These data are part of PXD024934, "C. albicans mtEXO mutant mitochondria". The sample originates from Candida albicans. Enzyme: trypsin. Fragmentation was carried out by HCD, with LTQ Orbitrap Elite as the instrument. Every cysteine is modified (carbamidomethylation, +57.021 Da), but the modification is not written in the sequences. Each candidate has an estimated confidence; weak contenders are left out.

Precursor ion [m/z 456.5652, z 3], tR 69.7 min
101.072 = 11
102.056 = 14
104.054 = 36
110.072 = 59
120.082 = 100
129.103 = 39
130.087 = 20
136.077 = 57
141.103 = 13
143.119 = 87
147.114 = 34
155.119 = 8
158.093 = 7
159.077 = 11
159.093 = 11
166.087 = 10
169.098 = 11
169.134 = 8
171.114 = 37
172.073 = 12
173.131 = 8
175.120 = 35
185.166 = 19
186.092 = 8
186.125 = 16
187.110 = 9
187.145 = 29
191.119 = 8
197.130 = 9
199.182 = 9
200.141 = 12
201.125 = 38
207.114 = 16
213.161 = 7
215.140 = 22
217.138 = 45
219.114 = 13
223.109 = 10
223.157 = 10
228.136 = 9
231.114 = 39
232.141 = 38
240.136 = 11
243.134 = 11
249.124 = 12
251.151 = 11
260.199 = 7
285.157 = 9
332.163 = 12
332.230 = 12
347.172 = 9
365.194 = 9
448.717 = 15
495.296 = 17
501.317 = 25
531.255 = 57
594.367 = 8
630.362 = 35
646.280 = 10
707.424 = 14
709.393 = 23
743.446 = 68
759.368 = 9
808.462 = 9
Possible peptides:
- MINLHIDPSN(deam)GR (confidence 99%)
Molecular formula: C57H94N18O19S; Precursor error: +5.4 ppm; Share of listed intensity explained: 24%; Bond coverage: 7 of 11
Fragment annotation:
imm M	104.054
imm H	110.072
y1-NH3	158.093
y1	175.120
a2	217.138
y2	232.141
y3	347.172
internal-NLH	365.194
y8^2	448.717
y5	531.255
y6	646.280
y7	759.368